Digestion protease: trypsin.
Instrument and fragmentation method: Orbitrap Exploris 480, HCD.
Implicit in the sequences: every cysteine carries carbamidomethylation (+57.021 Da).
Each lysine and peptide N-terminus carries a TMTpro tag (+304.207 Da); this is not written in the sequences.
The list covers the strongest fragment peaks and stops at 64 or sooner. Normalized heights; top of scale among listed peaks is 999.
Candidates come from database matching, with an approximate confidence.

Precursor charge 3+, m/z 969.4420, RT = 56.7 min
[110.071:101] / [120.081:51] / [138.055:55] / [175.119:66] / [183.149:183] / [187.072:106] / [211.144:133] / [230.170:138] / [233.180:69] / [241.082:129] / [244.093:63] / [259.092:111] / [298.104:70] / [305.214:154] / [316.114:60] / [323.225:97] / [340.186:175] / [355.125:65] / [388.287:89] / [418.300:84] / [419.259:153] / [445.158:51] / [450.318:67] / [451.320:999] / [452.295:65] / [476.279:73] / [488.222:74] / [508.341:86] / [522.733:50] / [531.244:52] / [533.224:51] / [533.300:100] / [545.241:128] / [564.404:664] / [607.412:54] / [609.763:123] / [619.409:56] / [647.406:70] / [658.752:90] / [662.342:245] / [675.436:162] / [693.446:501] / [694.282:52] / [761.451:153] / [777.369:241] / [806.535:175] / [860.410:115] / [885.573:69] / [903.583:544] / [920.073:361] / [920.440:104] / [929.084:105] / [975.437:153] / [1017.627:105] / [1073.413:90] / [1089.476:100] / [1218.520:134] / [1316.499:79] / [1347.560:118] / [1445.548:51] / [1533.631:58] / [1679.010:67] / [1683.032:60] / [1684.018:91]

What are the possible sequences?
NGGEDT(ph)DNEEGEEENPLEIK - 99%

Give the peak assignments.
183.149 internal-PL-CO
187.072 internal-GE
211.144 internal-PL
241.082 internal-EE-H2O
244.093 internal-NE
259.092 internal-EE
298.104 internal-EEG-H2O
305.214 cleaved tag
316.114 internal-EEG
340.186 internal-PLE
419.259 b1
445.158 internal-EEGE
451.320 y1
452.295 y5²⁺
476.279 b2
533.300 b3
564.404 y2
662.342 b4
675.436 y3-H2O
693.446 y3
777.369 b5
806.535 y4
860.410 b6-H3PO4
885.573 y5-H2O
903.583 y5
975.437 b7-H3PO4
1017.627 y6
1073.413 b7
1089.476 b8-H3PO4
1218.520 b9-H3PO4
1316.499 b9
1347.560 b10-H3PO4
1445.548 b10
1533.631 b12-H3PO4

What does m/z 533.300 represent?
For m/z 533.300, the assignment is b3: the first 3 residues (NGG), charge 1+.

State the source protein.
Midasin (MDN1, Q9NU22), residues 4893 to 4912.

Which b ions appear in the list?
b1, b2, b3, b4, b5, b7, b9 and b10.

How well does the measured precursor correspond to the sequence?
m/z calculated: 969.4406. Resulting error: +1.5 ppm.